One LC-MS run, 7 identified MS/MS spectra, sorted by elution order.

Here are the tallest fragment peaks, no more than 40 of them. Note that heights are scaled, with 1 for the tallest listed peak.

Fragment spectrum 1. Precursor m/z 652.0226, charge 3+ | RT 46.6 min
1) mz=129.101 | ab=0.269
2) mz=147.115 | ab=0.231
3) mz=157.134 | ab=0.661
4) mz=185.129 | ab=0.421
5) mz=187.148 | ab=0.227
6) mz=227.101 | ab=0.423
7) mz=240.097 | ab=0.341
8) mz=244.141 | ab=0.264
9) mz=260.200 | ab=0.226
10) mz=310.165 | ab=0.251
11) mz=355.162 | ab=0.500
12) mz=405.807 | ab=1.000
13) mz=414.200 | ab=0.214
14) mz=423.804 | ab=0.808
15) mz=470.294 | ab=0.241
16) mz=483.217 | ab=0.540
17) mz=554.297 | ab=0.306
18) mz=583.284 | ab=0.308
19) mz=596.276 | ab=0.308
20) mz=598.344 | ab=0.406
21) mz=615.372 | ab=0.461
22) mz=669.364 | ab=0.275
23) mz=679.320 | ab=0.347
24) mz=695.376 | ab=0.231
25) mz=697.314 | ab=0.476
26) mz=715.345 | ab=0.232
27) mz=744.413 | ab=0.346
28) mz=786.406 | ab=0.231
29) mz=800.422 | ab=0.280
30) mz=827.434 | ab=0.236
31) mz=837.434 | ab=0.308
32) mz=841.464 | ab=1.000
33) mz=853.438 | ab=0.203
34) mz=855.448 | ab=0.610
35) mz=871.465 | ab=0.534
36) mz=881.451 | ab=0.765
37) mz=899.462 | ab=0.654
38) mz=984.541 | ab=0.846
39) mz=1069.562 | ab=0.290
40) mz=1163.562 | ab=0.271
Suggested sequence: AIGDRPSTTLTPEQQVLK
Assignment confidence: 0.90
Molecular formula: C84H144N24O29
Protein's organism: Corynebacterium glutamicum
Annotated peaks: 129.10 (y1-H2O+), 147.12 (y1+), 157.13 (a2+), 185.13 (b2+), 260.20 (y2+), 355.16 (PEQ internal), 470.29 (y4-NH3+), 615.37 (y5+), 695.38 (PEQQVL internal), 744.41 (y6+), 841.46 (y7+), 871.47 (a9+), 881.45 (b9-H2O+), 899.46 (b9+)

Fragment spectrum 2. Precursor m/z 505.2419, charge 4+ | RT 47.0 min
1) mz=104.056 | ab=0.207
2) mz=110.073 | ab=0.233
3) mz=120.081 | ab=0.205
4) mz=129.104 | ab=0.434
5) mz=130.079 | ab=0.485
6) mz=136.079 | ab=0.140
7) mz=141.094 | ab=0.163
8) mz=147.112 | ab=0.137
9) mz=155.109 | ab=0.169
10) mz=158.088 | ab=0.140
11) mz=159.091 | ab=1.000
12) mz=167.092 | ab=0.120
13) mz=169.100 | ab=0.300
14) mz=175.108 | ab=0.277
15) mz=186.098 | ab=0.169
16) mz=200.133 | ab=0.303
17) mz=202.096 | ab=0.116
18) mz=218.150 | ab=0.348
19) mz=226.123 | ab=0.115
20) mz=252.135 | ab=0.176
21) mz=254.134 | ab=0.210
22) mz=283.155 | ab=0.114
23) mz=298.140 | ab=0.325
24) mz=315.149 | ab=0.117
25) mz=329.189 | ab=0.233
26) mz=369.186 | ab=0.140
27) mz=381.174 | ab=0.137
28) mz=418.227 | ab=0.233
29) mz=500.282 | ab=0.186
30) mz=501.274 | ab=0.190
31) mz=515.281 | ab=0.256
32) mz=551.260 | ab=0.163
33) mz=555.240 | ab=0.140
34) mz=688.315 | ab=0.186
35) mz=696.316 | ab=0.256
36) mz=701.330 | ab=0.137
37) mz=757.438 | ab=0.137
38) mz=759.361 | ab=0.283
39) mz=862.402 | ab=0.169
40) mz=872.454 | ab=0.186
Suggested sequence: MANEHIGHWLEANPAEAK
Assignment confidence: 0.90
Molecular formula: C88H132N26O27S
Protein's organism: Corynebacterium glutamicum
Annotated peaks: 104.06 (imm(M)), 110.07 (imm(H)), 147.11 (y1+), 159.09 (imm(W)), 218.15 (y2+), 298.14 (PAE internal), 418.23 (y4+), 515.28 (y5+), 696.32 (b6+)

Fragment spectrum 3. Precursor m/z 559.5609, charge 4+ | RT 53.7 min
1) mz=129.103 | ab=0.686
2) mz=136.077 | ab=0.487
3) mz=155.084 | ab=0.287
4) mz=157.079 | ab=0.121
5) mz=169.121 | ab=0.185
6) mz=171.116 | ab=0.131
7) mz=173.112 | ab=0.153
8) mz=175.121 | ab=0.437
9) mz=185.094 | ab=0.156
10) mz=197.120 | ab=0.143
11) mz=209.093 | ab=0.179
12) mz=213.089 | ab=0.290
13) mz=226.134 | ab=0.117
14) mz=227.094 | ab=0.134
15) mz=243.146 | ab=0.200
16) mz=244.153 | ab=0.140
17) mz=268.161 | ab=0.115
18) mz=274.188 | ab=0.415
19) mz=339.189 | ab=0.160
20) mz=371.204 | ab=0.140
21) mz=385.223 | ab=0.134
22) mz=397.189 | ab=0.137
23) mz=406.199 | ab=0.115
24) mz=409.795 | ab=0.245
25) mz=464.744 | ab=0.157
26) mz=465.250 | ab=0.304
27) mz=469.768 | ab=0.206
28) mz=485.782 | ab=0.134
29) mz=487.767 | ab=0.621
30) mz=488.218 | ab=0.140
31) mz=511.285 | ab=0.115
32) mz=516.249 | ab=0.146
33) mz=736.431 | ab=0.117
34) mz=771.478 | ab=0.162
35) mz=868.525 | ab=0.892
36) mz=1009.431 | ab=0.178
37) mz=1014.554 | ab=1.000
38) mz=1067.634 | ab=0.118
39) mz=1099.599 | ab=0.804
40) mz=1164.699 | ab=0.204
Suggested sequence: NKQPEYPDVPAKPGLVVEVR
Assignment confidence: 0.90
Molecular formula: C101H163N27O30
Protein's organism: Corynebacterium glutamicum
Annotated peaks: 136.08 (imm(Y)), 175.12 (y1+), 243.15 (b2+), 274.19 (y2+), 371.20 (b3+), 385.22 (y3-H2O+), 771.48 (y7+), 868.53 (y8+), 1164.70 (y11+)

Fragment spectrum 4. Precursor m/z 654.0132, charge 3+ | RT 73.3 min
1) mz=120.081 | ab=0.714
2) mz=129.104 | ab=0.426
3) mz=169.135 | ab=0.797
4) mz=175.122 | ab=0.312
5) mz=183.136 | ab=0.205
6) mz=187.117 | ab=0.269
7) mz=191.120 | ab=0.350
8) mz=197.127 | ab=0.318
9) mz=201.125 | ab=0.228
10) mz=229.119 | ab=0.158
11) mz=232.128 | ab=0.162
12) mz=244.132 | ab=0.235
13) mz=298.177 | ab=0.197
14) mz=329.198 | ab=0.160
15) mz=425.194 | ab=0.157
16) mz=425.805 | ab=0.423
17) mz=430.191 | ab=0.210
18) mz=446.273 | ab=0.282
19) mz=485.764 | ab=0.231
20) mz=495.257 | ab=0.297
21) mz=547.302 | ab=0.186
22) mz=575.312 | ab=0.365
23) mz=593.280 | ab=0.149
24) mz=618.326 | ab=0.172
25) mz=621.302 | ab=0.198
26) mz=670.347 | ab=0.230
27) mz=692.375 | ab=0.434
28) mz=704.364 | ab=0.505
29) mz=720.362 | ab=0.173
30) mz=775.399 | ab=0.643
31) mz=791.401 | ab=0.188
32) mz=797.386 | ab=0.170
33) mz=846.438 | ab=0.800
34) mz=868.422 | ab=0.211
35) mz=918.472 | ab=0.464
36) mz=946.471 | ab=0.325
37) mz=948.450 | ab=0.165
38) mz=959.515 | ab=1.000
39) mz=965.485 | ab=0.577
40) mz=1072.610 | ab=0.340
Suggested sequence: AFPVTEDKILAAEETLGR
Assignment confidence: 0.90
Molecular formula: C87H142N22O29
Protein's organism: Corynebacterium glutamicum
Annotated peaks: 120.08 (imm(F)), 175.12 (y1+), 191.12 (a2+), 298.18 (PVT internal), 446.27 (y4+), 575.31 (y5+), 670.35 (PVTEDK internal), 704.36 (y6+), 775.40 (y7+), 846.44 (y8+), 959.52 (y9+), 1072.61 (y10+)

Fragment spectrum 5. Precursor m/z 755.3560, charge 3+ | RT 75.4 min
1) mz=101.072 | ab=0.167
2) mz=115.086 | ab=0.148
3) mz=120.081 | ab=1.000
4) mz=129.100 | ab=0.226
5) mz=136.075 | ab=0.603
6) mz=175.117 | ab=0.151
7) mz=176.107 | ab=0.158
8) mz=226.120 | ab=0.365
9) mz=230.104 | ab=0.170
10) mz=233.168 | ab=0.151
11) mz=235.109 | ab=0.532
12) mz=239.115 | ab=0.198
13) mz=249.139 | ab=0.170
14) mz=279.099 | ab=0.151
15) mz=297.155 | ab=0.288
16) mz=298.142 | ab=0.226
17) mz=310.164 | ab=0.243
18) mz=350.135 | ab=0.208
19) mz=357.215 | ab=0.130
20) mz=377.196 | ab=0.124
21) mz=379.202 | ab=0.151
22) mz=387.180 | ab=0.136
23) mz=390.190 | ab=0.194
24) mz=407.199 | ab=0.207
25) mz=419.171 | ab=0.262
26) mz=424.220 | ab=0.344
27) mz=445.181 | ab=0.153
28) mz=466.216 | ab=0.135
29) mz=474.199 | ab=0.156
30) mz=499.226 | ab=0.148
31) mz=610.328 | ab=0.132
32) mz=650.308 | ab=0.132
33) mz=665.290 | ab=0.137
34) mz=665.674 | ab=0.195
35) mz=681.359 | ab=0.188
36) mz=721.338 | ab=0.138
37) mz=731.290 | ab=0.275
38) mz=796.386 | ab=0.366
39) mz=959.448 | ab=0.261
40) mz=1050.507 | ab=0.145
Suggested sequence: DFTQEGAPQAFIYDASVNYK
Assignment confidence: 0.90
Molecular formula: C103H146N24O34
Protein's organism: Corynebacterium glutamicum
Annotated peaks: 101.07 (imm(Q)), 120.08 (imm(F)), 136.08 (imm(Y)), 226.12 (PQ internal), 235.11 (a2+), 279.10 (YD internal), 297.16 (APQ internal), 350.14 (YDA internal), 424.22 (y3+), 474.20 (b4-H2O+), 681.36 (y6+), 796.39 (y7+), 959.45 (y8+)

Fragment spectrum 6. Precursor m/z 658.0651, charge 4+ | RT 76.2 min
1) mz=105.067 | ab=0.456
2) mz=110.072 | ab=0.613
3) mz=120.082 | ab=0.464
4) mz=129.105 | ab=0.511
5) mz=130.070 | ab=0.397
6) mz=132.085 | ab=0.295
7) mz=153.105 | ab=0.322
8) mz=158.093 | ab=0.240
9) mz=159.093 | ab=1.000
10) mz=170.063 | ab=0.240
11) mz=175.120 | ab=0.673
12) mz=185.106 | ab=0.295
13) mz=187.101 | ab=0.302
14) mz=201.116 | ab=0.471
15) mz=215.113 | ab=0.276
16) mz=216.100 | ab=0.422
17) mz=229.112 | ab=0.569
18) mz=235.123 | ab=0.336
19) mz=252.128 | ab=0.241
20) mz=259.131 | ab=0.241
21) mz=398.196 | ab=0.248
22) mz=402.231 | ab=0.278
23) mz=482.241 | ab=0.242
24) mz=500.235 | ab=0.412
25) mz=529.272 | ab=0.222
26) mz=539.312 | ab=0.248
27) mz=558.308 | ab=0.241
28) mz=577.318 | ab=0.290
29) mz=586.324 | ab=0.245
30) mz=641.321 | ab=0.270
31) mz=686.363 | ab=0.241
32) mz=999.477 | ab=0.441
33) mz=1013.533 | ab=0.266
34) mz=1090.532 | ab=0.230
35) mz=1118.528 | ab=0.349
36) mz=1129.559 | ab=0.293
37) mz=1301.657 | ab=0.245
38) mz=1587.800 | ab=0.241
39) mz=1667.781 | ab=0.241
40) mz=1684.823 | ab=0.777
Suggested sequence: SQWDDLSIPMLEREENFHNLR
Assignment confidence: 0.90
Molecular formula: C114H173N33O37S
Protein's organism: Corynebacterium glutamicum
Annotated peaks: 110.07 (imm(H)), 120.08 (imm(F)), 158.09 (y1-NH3+), 159.09 (imm(W)), 175.12 (y1+), 216.10 (b2+), 539.31 (y4+), 686.36 (y5+), 1587.80 (y12+), 1667.78 (y13-NH3+), 1684.82 (y13+)

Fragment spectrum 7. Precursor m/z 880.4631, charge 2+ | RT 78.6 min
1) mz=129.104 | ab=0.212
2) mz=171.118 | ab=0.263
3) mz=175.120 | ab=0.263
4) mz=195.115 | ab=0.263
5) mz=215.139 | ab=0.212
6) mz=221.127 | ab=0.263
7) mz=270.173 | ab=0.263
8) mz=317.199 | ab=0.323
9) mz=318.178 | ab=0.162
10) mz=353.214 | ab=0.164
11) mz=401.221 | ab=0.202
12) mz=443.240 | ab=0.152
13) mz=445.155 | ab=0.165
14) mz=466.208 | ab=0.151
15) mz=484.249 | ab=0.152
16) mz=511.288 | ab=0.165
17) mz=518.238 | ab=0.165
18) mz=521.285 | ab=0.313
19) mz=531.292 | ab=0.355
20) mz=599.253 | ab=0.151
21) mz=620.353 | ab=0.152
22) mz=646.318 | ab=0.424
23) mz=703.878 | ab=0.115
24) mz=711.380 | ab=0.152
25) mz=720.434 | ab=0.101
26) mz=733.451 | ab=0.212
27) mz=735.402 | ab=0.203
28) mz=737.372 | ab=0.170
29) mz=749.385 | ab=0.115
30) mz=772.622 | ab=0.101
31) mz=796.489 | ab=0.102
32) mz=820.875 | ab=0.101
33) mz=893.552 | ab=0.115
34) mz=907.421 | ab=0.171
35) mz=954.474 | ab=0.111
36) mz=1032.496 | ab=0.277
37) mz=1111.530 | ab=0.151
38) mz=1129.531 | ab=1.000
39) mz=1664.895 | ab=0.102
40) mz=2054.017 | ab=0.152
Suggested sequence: IGVITFPGTLDDVDAAR
Assignment confidence: 0.90
Molecular formula: C78H126N20O26
Protein's organism: Corynebacterium glutamicum
Annotated peaks: 175.12 (y1+), 317.20 (y3+), 531.29 (y5+), 646.32 (y6+), 737.37 (y14-NH3++), 1032.50 (y10+), 1111.53 (y11-H2O+)

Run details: Organism(s): Corynebacterium glutamicum ATCC 13032. Cells disrupted by bead beating; soluble proteins digested in solution with trypsin; ultrafiltered through a 10 kDa filter; nanoLC-MS/MS shotgun (DDA) and SWATH-MS on a TripleTOF 6600. Protein cleavage by trypsin. Source instrument: TripleTOF 6600.